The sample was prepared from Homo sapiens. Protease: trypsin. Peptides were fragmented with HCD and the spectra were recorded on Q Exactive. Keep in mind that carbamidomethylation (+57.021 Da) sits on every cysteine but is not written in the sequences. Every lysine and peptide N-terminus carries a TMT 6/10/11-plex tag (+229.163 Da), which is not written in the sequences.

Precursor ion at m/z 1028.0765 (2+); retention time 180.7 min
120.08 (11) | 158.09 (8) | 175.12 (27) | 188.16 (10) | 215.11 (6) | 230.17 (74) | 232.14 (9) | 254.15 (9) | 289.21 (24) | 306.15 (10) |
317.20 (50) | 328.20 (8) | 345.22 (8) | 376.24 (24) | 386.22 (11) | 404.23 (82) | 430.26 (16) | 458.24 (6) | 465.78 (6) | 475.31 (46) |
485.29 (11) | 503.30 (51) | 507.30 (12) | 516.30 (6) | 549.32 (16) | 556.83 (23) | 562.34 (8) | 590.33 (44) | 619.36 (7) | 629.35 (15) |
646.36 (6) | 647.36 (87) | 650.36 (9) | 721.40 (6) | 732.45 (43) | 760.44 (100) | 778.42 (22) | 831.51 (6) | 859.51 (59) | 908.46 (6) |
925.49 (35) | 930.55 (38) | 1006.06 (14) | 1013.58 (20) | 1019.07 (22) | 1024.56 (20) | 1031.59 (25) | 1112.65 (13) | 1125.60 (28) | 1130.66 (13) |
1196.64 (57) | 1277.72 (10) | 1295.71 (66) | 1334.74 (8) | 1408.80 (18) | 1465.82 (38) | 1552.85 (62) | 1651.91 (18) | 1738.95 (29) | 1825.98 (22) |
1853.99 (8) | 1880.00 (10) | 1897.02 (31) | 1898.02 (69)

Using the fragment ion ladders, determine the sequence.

The precursor m/z of 1028.0765 at charge 2+ translates to a neutral mass of 2054.138 Da.

y series, read from the C-terminus, starting from water plus a proton (19.018):
y1 175.12: +156.10 = R
y2 232.14: +57.02 = G
y3 345.22: +113.08 = L/I
y5 549.32: +204.10 = a gap that could be F + G
y6 650.36: +101.04 = T
y7 721.40: +71.04 = A
y8 778.42: +57.02 = G
y9 925.49: +147.07 = F
y10 1024.56: +99.07 = V
y11 1125.60: +101.04 = T
y12 1196.64: +71.04 = A
y13 1295.71: +99.07 = V
y14 1408.80: +113.09 = L/I
y15 1465.82: +57.02 = G
y16 1552.85: +87.03 = S
y17 1651.91: +99.06 = V
y18 1738.95: +87.04 = S
Beyond the last y ion, up to the whole peptide (MH+): 316.20 = S with the terminal +229.16

For the b series, read from the N-terminus and start from a proton (1.007):
b1 317.20: +316.19 = S with the terminal +229.16
b2 404.23: +87.03 = S
b3 503.30: +99.07 = V
b4 590.33: +87.03 = S
b5 647.36: +57.03 = G
b6 760.44: +113.08 = L/I
b7 859.51: +99.07 = V
b8 930.55: +71.04 = A
b9 1031.59: +101.04 = T
b10 1130.66: +99.07 = V
b11 1277.72: +147.06 = F
b12 1334.74: +57.02 = G

What the steps support is SSVSGLVATVFGAT[gap 204.10]LGR; they leave the rest open. L = Leu or Ile.

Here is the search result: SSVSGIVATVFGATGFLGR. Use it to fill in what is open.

204.10 = GF (calculated 204.090)
Total: 2054.136 Da calculated, 2054.138 Da from the precursor.

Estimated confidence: 99%
Annotated peaks: 120.08 = F immonium; 158.09 = y1-NH3; 175.12 = y1; 215.11 = y2-NH3; 230.17 = cleaved tag; 232.14 = y2; 289.21 = a1; 306.15 = int(TGF); 317.20 = b1; 328.20 = y3-NH3; 345.22 = y3; 376.24 = a2; 386.22 = b2-H2O; 404.23 = b2; 475.31 = a3; 485.29 = b3-H2O; 503.30 = b3; 549.32 = y5; 562.34 = a4; 590.33 = b4; 619.36 = a5; 629.35 = b5-H2O; 647.36 = b5; 650.36 = y6; 721.40 = y7; 732.45 = a6; 760.44 = b6; 778.42 = y8; 831.51 = a7; 859.51 = b7; 908.46 = y9-NH3; 925.49 = y9; 930.55 = b8; 1013.58 = b9-H2O; 1019.07 = p-H2O^2+; 1024.56 = y10; 1031.59 = b9; 1112.65 = b10-H2O; 1125.60 = y11; 1130.66 = b10; 1196.64 = y12; 1277.72 = b11; 1295.71 = y13; 1334.74 = b12; 1408.80 = y14; 1465.82 = y15; 1552.85 = y16; 1651.91 = y17; 1738.95 = y18